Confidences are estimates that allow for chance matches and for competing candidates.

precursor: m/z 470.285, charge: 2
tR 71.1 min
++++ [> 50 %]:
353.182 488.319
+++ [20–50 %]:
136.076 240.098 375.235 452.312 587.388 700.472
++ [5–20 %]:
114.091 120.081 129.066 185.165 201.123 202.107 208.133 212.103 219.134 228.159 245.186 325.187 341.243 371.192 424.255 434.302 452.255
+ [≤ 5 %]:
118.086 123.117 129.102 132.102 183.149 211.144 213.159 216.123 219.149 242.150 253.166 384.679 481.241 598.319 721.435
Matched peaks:
118.086 y1
185.165 LV-CO internal
201.123 y2-H2O
212.103 a2
213.159 LV internal
219.134 y2
240.098 b2
242.150 QL internal
325.187 a3
353.182 b3
375.235 y3
488.319 y4
587.388 y5
700.472 y6
721.435 b6
Leading candidate: [Gln->pyro-Glu]-QQLVLRTV
Match probability: 99%
Modified residues: cyclisation to pyroglutamate on the N-terminus
Chemical formula: C42H74N12O12
Backbone bonds with an ion: 6 of 7
Protein match: Torsin-3A (TOR3A, Q9H497)
Order not fixed by the main ion series: Q1-Q2

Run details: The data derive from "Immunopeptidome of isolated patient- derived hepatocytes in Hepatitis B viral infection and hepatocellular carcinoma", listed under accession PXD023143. The sample analysed here came from Homo sapiens. Recorded for this sample: extract: HLA-I bound peptides (immunoprecipitation). Enzyme field: none; sample not digested. Fragmentation was carried out by HCD, with Orbitrap Fusion Lumos as the instrument.